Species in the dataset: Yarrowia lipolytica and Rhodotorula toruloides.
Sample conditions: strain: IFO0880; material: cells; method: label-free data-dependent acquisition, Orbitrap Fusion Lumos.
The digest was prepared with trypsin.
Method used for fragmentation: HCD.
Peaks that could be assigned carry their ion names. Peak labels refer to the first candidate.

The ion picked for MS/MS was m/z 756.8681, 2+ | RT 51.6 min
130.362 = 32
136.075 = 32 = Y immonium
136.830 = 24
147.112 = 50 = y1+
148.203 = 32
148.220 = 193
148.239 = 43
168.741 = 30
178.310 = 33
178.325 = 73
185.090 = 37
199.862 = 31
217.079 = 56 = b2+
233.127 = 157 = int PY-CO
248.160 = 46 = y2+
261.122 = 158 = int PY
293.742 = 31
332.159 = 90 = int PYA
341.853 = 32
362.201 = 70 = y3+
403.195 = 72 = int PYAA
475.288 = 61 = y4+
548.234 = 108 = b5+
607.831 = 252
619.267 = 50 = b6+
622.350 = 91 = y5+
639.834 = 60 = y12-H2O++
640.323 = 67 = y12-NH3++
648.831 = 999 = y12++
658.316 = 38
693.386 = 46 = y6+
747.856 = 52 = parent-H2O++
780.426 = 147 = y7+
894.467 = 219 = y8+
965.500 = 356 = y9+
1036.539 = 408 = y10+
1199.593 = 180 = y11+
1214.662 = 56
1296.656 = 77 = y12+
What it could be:
1) TDPYAANSAFLNTK (confidence 99%)
Theoretical neutral mass: 1511.7256 Da
Mass error: -2.6 ppm
Intensity explained: 80%
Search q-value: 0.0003